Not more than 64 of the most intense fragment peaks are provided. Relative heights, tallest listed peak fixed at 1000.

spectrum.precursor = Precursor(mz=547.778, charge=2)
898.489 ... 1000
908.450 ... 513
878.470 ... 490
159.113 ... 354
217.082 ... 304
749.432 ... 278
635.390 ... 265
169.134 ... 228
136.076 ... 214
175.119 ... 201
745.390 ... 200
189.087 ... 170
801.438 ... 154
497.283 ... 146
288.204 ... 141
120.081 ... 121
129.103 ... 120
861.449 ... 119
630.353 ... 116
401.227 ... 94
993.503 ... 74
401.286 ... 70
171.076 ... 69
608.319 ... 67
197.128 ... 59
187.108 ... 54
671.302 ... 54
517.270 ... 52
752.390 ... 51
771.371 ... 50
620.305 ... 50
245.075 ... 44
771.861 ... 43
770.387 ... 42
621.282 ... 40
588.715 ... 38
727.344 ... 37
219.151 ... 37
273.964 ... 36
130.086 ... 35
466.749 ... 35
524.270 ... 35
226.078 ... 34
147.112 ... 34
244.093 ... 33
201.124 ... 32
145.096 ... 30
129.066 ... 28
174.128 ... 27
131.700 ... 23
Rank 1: TDENSFLLR, confident
PTMs: none
Formula: C47H75N13O17
Monoisotopic mass: 1093.5404 Da
Cleavages seen: 7 of 8
Residues the ladder does not order: S5-F6
Peak assignments:
175.12 → y(1)
288.20 → y(2)
401.29 → y(3)
635.39 → y(5)
749.43 → y(6)
878.47 → y(7)
993.50 → y(8)
217.08 → b(2)
861.45 → y(7)-17
189.09 → a(2)
120.08 → imm. F

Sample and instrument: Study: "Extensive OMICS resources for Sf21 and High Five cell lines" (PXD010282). The study's record names Spodoptera frugiperda and Trichoplusia ni. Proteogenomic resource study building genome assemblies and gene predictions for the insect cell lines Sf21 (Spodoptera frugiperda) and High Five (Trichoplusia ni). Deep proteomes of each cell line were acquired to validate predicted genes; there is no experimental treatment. The sample: strain: High Five; material: cells; extract: tryptic peptides, high pH reversed-phase prefractionated; method: MaxQuant Andromeda peak list, HCD FTMS. Digest: trypsin. Fragment peaks have been charge-reduced to 1+ wherever their charge could be determined.